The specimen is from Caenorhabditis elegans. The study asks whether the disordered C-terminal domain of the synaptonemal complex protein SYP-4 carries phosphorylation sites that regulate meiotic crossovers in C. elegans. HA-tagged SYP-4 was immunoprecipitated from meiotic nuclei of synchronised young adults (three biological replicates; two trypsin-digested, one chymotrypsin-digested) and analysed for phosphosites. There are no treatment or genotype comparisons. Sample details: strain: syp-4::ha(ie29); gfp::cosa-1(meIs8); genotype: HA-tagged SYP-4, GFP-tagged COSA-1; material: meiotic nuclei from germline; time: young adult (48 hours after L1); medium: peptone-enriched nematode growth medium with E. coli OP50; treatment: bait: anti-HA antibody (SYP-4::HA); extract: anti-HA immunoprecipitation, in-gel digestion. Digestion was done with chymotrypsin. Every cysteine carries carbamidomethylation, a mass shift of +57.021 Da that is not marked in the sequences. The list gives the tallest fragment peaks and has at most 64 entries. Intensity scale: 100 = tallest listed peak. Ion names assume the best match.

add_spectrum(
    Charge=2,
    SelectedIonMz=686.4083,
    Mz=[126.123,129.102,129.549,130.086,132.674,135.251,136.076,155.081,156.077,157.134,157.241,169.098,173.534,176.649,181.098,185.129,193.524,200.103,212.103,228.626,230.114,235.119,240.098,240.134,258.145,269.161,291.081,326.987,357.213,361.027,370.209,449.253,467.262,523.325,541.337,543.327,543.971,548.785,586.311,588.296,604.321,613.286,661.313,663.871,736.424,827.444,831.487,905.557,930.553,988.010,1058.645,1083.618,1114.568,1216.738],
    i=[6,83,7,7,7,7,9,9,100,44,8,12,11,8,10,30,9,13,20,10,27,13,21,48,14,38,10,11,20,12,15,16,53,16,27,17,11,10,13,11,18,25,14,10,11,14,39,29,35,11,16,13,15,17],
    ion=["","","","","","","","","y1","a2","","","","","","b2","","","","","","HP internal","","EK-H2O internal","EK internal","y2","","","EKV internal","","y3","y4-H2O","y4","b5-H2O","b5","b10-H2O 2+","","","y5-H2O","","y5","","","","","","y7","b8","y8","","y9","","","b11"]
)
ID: AIEKVKVHPTLH 99%
Mods: none | Elemental formula: C63H106N18O16 | Intensity explained: 57% | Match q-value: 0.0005 | Organism: Caenorhabditis elegans | Measured neutral mass: 1370.802 Da | Peptide ends: one end was not made by the enzyme